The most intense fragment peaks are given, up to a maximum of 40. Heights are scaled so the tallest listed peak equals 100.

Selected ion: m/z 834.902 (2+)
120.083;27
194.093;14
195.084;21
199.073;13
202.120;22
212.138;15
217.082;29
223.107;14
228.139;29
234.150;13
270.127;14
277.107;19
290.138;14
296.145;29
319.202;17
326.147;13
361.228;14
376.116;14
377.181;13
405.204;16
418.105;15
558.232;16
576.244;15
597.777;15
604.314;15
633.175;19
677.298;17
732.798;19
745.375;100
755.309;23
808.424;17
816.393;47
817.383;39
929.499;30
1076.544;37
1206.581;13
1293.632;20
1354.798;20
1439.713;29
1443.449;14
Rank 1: QTFSEFLAPTGEWR
Chance of being right: 90%
Elemental formula: C77H109N19O23 | Matched intensity: 36% | Bonds covered: 6 of 13 | Organism: Apis mellifera | Stretches of unproven order: Q1-T2, S4-E5, P9-R14
Annotation:
120.083,immonium F
202.120,a2
377.181,b3
576.244,b5-NH3
745.375,y6
816.393,y7
929.499,y8
1076.544,y9
1439.713,y12

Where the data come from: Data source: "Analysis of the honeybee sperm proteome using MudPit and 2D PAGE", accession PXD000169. Species sampled: Apis mellifera. The sample: material: sperm; time: adult male, 2-3 weeks after emergence; method: MudPIT, strong cation exchange then C18, Agilent QTOF. For digestion, trypsin was used.